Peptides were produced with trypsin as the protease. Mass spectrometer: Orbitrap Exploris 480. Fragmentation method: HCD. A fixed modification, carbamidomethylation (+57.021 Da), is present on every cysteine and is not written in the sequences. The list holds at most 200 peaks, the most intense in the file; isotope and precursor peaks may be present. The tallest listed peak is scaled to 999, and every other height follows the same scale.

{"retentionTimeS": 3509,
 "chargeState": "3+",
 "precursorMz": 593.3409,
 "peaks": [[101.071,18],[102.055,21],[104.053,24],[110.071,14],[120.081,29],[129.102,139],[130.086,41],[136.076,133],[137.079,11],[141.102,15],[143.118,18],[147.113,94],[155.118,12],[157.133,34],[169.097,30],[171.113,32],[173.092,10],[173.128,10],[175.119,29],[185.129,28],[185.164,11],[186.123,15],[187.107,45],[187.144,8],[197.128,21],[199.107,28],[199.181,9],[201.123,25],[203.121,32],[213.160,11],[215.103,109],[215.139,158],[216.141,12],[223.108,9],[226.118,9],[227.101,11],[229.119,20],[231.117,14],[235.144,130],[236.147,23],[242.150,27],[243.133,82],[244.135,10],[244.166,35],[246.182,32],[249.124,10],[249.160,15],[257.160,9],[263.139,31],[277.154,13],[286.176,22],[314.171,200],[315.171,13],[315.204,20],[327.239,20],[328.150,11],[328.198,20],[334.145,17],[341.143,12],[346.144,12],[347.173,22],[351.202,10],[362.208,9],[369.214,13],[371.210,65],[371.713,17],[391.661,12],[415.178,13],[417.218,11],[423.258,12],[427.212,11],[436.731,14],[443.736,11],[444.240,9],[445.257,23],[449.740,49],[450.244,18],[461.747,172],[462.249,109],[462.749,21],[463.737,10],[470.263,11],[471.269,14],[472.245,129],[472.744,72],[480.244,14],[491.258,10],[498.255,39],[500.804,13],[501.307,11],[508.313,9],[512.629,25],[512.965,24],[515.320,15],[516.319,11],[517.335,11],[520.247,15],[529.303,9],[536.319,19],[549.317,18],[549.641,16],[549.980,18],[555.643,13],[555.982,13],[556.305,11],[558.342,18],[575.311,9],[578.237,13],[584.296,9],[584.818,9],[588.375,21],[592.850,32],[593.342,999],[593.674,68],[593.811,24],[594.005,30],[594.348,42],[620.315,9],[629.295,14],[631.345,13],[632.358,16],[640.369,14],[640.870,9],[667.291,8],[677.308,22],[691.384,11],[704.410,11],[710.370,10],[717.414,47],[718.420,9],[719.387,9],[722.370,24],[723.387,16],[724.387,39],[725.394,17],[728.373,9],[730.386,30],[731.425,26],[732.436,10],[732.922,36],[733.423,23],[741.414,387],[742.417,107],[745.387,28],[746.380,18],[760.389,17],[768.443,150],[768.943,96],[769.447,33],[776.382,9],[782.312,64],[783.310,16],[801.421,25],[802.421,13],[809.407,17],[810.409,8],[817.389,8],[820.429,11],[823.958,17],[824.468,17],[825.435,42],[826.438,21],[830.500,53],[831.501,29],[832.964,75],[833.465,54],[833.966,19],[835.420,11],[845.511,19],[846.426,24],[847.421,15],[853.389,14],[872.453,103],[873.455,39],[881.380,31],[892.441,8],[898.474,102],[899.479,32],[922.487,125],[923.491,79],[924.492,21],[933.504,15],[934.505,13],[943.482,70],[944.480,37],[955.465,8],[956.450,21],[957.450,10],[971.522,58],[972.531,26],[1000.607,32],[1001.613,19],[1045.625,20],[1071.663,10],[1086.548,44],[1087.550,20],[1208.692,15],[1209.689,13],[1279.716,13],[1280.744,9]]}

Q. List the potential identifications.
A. IEAGKAYSLKEAASLVK
Estimated probability: 0.99

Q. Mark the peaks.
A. prec+++ (593.342) | b3 (314.171) | a2 (215.139) | y15++ (768.443) | y1-H2O (129.102) | immonium Y (136.076) | y15++ iso1 (768.943) | y1 (147.113) | b2 (243.133) | y16++ (832.964) | prec+++ iso1 (593.674) | y16++ iso1 (833.465) | y7 (717.414) | y1-NH3 (130.086) | y14++ (732.922) | y15++ iso2 (769.447) | y2 (246.182) | prec+++ iso2 (594.005) | y15+++ (512.629) | y15+++ iso1 (512.965) | y14++ iso1 (733.423) | a3 (286.176) | y6 (588.375) | immonium E (102.055) | y10 (1045.625) | int AGKA (328.198) | y8 (845.511) | y16++ iso2 (833.966) | y16-H2O++ (823.958) | y11 (1208.692) | b9 (933.504) | y12++ (640.369) | y16+++ (555.643) | b3 iso1 (315.171) | y12 (1279.716) | b9 iso1 (934.505) | b6-NH3++ (277.154) | y16+++ iso1 (555.982) | y11 iso1 (1209.689) | b12++ (631.345) | a2 iso1 (216.141) | y8++ (423.258) | y5 (517.335) | b8 (820.429) | immonium Y iso1 (137.079) | y13++ (704.410) | b14++ (710.370) | b2 iso1 (244.135) | int AGK (257.160) | y7 iso1 (718.420) | y12++ iso1 (640.870)
Likely also present: HLGPDM[Oxidation]DVPAGDIGVGGR [z=3] - y1 (175.119) | b5 (520.247) | b6 (667.291) | y8 (730.386) | b7 (782.312) | y9 (801.421) | b8 (881.380) | y10 (898.474)